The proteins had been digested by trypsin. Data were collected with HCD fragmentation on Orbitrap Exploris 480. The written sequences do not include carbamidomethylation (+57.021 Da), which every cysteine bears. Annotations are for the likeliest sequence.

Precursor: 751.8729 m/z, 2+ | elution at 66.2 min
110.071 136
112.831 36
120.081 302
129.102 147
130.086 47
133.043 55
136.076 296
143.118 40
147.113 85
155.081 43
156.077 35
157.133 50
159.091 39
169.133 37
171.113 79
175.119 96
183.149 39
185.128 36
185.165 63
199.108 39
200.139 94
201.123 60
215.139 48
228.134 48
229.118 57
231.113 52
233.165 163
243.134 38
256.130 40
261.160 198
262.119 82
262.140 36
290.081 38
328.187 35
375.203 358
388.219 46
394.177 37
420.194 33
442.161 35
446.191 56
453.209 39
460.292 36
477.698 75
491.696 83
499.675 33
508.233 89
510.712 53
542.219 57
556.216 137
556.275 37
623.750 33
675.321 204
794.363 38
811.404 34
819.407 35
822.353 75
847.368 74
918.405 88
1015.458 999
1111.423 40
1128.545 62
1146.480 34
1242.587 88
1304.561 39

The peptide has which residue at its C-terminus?
Arginine [R].

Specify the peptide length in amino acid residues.
It has 14 residues.

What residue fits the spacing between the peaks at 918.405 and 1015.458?
Measured gap 97.053 versus residue mass 97.053: a match to proline (P).

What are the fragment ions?
175.119: y1 | 675.321: y6 | 847.368: y8 | 918.405: y9 | 1015.458: y10 | 508.233: y10^2 | 1128.545: y11 | 1242.587: y12 | 261.160: b2 | 375.203: b3 | 811.404: b8-17 | 233.165: a2 | 200.139: int(NL-28) | 228.134: int(NL) | 262.119: int(FN) | 120.081: Imm-F | 159.091: Imm-W

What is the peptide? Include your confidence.
* LFNLPAGDWGAGER (confidence 0.99)

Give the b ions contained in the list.
b2 and b3.